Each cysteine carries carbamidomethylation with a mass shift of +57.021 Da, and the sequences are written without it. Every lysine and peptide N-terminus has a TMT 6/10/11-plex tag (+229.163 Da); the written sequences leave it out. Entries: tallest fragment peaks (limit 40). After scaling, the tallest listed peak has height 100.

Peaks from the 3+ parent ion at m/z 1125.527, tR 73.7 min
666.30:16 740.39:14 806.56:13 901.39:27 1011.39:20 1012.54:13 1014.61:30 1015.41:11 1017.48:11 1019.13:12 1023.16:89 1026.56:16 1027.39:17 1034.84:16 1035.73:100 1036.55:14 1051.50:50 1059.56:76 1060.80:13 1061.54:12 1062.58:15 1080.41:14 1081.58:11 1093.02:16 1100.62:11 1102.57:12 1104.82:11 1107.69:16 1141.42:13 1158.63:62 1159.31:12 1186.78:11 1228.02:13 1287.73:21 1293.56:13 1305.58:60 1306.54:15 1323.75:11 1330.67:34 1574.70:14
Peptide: QGNSLGASDGVDNTVRPGDQGSSSQPNSEER (60%); else anything else (40%)
Labelled peaks:
901.39: b16++
1023.16: y19++
1026.56: b19-H2O++
1035.73: b19++
1059.56: b9+
1080.41: y20++
1102.57: y10-H2O+
1158.63: y22++
1305.58: y12+
1306.54: y12+ iso1
1323.75: y26++
1330.67: b12+
1574.70: y15+

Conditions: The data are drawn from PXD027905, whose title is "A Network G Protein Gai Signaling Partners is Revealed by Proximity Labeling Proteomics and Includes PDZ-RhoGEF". The biological material was derived from Homo sapiens. Proteins were digested with trypsin. The fragmentation method was CID, and the measurements were made on Orbitrap Fusion. Fragments were measured at unit resolution, so match them within 0.5 m/z.